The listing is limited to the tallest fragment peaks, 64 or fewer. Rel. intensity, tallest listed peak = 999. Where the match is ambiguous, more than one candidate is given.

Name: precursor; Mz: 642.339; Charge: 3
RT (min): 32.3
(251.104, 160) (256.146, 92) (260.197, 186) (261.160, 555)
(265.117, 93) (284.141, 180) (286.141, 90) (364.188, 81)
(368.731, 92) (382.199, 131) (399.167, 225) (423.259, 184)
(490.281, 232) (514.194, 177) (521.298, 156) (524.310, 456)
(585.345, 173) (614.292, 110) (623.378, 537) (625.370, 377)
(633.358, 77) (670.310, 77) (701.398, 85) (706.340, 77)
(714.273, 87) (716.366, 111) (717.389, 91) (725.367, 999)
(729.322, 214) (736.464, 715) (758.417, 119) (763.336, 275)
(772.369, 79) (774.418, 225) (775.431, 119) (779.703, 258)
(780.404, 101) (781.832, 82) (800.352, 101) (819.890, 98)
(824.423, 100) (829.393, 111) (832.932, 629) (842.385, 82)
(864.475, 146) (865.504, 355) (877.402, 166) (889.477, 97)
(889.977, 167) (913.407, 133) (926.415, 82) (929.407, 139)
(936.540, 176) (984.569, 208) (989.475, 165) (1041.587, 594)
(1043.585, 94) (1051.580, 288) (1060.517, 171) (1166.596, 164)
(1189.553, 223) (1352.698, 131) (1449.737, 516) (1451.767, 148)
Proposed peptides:
1) FISKPWDDAELVTYLK - 0.99
Modified residues: none
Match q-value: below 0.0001
From protein: Response regulator (MXAN_5505, Q1D125)
Species: Myxococcus xanthus
Observed mass: 1923.995 Da
Fragment matches: y_12++ at 725.37; y_6 at 736.46; y_14++ at 832.93; b_2 at 261.16; y_5 at 623.38; y_12 at 1449.74; y_4 at 524.31; y_7 at 865.50; y_9 at 1051.58; internal PWD at 399.17; b_10 at 1189.55; y_2 at 260.20; y_3 at 423.26; internal PW at 284.14; internal PWDD at 514.19; y_8 at 936.54; b_9 at 1060.52; y_15++ M+1 at 889.98; b_8 at 989.48; y_10 at 1166.60; y_12-H2O++ at 716.37; y_13-H2O++ at 780.40; y_14-NH3++ at 824.42; y_15++ at 889.48; internal TY at 265.12; internal PW-CO at 256.15; y_6++ at 368.73; internal PWDDAE at 714.27; internal VTY at 364.19

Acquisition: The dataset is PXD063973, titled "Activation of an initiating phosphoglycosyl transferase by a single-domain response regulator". The sample derives from Myxococcus xanthus DK 1622. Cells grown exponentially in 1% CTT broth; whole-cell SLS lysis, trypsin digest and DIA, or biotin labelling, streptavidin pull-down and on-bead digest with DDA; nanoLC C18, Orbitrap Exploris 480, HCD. Sample conditions: strain: DK1622 background; material: cells. Cleaved with trypsin. Fragmentation was carried out by HCD, with Orbitrap Exploris 480 as the instrument.